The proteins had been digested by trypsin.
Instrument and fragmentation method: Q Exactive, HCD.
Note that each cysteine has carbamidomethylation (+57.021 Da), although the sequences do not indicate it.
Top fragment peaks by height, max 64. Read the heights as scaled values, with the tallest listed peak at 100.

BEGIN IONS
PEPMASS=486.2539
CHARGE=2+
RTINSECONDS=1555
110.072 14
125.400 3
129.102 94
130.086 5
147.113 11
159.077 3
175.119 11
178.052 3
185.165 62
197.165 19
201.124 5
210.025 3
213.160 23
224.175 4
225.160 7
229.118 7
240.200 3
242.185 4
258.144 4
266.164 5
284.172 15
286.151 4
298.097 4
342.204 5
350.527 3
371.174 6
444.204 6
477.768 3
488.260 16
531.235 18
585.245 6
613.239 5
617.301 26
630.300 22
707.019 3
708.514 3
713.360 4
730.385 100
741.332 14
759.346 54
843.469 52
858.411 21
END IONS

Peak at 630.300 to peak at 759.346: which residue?
Spacing 129.046 -> glutamate (E), residue mass 129.043.

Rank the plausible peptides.
#1 IVEVSCHK, probability 0.99

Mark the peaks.
ion	m/z
immonium H	110.07
y(1)-H2O	129.10
y(1)-NH3	130.09
y(1)	147.11
a(2)	185.17
int. VE-CO	201.12
b(2)	213.16
int. VE	229.12
y(2)-H2O	266.16
y(2)	284.17
int. CH	298.10
b(3)	342.20
y(6)-H2O++	371.17
y(3)	444.20
y(4)	531.24
y(5)	630.30
y(6)-H2O	741.33
y(6)	759.35
y(7)	858.41
Probably co-isolated: KILENAQR (2+), giving y(1) 175.12, b(2) 242.19, y(4) 488.26, y(5) 617.30, y(6) 730.39, y(7) 843.47